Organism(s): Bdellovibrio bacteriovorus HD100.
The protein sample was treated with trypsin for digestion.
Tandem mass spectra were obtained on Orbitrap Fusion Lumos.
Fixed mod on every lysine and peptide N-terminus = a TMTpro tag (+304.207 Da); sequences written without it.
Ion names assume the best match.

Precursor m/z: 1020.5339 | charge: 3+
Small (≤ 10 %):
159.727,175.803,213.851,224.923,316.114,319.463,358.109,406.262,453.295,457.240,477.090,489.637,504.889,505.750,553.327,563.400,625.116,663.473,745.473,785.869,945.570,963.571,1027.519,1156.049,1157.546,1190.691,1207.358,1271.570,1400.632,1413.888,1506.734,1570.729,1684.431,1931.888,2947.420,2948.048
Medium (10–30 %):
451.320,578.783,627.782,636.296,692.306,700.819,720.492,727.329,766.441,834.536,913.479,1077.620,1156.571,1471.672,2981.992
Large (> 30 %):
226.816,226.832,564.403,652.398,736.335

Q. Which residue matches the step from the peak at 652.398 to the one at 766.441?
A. For a gap of 114.043, the match is asparagine (N), with residue mass 114.043.

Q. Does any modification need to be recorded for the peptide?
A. Yes. Mods: oxidation on M5.

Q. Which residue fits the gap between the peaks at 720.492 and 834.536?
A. The difference is 114.044, which corresponds to asparagine (N), residue mass 114.043.

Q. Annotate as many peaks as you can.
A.
451.320	y(1)
564.403	y(2)
663.473	y(3)
720.492	y(4)
834.536	y(5)
963.571	y(6)
1077.620	y(7)
406.262	b(1)
553.327	b(2)
652.398	b(3)
766.441	b(4)
913.479	b(5)
1027.519	b(6)
1156.571	b(7)
1400.632	b(9)
1471.672	b(10)
1570.729	b(11)
945.570	y(6)-18
1506.734	b(11)-64
316.114	int. DEA

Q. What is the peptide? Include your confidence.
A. TFVNM(+15.99)NEDEAVVEALNENGVLK (0.99)

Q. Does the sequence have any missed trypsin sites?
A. Missed sites: 0.

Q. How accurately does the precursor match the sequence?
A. +0.7 ppm, based on a calculated m/z of 1020.5332.

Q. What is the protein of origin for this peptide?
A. Uncharacterized protein (Bd2361, Q6MKM7), residues 191 to 212.